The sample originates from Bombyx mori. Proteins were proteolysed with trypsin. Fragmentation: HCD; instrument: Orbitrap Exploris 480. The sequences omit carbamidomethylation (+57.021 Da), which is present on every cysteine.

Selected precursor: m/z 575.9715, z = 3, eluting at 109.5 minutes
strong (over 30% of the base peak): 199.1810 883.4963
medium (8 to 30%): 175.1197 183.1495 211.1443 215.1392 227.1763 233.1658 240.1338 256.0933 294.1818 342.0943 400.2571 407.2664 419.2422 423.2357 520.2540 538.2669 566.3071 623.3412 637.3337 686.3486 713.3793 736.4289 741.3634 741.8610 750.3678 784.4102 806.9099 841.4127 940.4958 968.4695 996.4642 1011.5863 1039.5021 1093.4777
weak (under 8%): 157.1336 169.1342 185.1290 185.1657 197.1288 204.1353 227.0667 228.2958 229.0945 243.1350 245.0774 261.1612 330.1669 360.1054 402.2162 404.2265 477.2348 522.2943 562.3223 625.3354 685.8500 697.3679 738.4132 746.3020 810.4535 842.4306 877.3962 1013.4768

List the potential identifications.
1. LIEDDEKFLTDLFK (confidence 99%)

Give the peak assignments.
294.1818: y2
407.2664: y3
204.1353: y3++
522.2943: y4
623.3412: y5
736.4289: y6
883.4963: y7
1011.5863: y8
685.8500: y11++
750.3678: y12++
806.9099: y13++
227.1763: b2
741.3634: y12-H2O++
741.8610: y12-NH3++
199.1810: a2
330.1669: int. LTD
342.0943: int. EDD-H2O
360.1054: int. EDD
477.2348: int. FLTD
686.3486: y11++ 13C

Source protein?
WH1 domain-containing protein (A0A8R2R435), residues 305 to 318; number of other genes with the same peptide: 1.

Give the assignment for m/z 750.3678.
m/z 750.3678 corresponds to y12++, i.e. the last 12 residues (EDDEKFLTDLFK), charge 2+.

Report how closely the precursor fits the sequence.
Referenced to the computed m/z of 575.9697, the error is +3.1 ppm.